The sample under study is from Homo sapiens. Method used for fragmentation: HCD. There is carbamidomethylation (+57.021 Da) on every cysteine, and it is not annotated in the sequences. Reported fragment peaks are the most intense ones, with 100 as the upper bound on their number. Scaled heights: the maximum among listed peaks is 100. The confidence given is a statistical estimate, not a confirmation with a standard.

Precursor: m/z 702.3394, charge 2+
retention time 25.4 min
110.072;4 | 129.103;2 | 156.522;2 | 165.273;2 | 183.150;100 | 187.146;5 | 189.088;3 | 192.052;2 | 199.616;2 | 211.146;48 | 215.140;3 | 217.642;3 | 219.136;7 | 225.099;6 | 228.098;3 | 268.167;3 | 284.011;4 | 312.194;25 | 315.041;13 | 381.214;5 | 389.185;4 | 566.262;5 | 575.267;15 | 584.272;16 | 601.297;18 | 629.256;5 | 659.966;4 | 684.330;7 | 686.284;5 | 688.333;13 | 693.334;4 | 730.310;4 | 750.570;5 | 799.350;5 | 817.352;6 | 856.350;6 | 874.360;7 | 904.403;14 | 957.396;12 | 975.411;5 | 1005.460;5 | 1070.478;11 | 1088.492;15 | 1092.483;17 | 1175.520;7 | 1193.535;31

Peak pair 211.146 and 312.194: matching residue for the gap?
The match is threonine (T): gap 101.048, residue mass 101.048.

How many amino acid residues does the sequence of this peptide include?
It contains 14 residues.

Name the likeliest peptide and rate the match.
PLTSTSESHSGTLS
ID confidence: high, 99%

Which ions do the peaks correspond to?
m/z 110.072: immonium H
m/z 183.150: a_2
m/z 187.146: internal LT-CO
m/z 189.088: internal TS
m/z 211.146: b_2
m/z 215.140: internal LT
m/z 219.136: y_2
m/z 225.099: internal SH
m/z 312.194: b_3
m/z 381.214: b_4-H2O
m/z 584.272: b_12-H2O²⁺
m/z 601.297: y_6
m/z 688.333: y_7
m/z 693.334: precursor-H2O²⁺
m/z 904.403: y_9
m/z 1005.460: y_10
m/z 1092.483: y_11
m/z 1175.520: y_12-H2O
m/z 1193.535: y_12

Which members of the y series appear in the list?
y2, y6, y7, y9, y10, y11 and y12.